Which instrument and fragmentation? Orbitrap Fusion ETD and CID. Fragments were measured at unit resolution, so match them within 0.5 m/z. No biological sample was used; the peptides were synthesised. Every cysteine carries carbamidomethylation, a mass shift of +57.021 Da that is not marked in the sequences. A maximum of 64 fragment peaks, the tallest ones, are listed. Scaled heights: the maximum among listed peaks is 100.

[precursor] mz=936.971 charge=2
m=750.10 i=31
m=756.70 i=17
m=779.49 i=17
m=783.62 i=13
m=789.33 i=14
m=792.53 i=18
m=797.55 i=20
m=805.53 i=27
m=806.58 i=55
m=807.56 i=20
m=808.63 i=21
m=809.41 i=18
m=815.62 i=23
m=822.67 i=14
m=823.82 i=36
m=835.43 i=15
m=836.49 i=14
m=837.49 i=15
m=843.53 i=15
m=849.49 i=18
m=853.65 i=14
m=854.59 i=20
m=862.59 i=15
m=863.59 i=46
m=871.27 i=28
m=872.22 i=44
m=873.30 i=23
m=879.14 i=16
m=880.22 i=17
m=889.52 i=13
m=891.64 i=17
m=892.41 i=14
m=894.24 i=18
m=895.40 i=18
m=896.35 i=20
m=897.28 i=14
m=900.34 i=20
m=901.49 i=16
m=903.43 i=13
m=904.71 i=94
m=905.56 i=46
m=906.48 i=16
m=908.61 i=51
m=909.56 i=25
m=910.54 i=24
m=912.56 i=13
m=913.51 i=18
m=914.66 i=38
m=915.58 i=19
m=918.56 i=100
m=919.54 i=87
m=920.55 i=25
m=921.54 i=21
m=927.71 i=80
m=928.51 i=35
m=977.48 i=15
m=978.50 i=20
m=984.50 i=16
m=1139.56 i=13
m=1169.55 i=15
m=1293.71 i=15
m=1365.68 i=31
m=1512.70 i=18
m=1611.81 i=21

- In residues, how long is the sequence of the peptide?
  Residues: 17.

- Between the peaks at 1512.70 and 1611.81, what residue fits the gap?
  The peaks are 99.11 apart, matching valine (V) with residue mass 99.07.

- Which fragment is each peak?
  984.50 [y8]; 1169.55 [y10]; 823.82 [y15^2]; 889.52 [b9]; 1139.56 [b11]; 1365.68 [b13]; 1512.70 [b14]; 1611.81 [b15]; 806.58 [b15^2]; 863.59 [b16^2]; 871.27 [y7 or b9-H2O]; 927.71 [precursor-H2O^2]

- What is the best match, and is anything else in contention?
  IISSDSTGQLHLLM(ox)VNE 0.99